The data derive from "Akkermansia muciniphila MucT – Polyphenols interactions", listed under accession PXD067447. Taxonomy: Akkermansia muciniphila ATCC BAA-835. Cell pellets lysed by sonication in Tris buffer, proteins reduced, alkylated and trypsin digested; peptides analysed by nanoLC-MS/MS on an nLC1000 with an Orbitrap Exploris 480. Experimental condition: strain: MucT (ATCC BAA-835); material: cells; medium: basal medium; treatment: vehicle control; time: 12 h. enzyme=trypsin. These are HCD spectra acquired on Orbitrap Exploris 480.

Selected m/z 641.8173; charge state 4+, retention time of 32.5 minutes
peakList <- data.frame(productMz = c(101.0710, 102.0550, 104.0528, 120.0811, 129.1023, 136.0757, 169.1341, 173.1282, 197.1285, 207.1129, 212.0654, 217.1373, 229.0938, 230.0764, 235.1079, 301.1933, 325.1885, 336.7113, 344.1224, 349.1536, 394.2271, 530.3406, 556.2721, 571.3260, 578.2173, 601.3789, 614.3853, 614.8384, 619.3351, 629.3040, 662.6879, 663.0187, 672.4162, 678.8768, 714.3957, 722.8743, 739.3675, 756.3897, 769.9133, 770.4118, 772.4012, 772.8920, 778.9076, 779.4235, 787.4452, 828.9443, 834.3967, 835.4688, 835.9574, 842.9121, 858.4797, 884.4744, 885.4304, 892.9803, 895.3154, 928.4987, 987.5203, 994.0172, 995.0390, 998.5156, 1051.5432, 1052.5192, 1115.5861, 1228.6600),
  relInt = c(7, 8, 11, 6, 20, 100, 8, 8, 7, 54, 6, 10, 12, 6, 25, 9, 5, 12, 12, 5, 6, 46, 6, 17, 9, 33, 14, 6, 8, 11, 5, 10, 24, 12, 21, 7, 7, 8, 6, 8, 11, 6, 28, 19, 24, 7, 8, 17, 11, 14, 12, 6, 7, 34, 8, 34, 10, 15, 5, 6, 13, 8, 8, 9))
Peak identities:
y5	530.3406
y6 +A	601.3789
y6 2+	301.1933
y7 +A	672.4162
y7 2+	336.7113
y8 +D	787.4452
y8 2+	394.2271
y9 +A	858.4797
y10 +E	987.5203
y11 +Q	1115.5861
y12 +L	1228.6600
y12 2+	614.8384
y13 2+ +K	678.8768
y14 2+ +A	714.3957
y16 2+ +LE	835.4688
y17 2+ +D	892.9803
y18 2+ +A	928.4987
y18 3+	619.3351
y19 2+ +M	994.0172
y19 3+	663.0187
y20 2+ +D	1051.5432
y21 3+ +N	739.3675
b2 +YA	235.1079
b3 +N	349.1536
b5 +ND	578.2173
b8 +MAD	895.3154
y1-H2O	129.1023
y8-NH3	770.4118
y15-H2O 2+	769.9133
y17-NH3 2+	884.4744
a2	207.1129
int. NN	229.0938
int. ND	230.0764
int. NND	344.1224
immonium Q	101.0710
immonium E	102.0550
immonium M	104.0528
immonium Y	136.0757
Likeliest peptide: YANNDMADLEAKLQEADAAGARVK - 99%
PTMs: none
Precursor error: +2.5 ppm
Explained intensity: 73%
Bond coverage: 17 of 23
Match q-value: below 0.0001
Protein match: 2-amino-3-ketobutyrate coenzyme A ligase (kbl, B2ULD3)
Location: 154-177
Measured neutral mass: 2563.240 Da
Residues whose order the peaks leave open: Y1-A2, L9-E10, G20-K24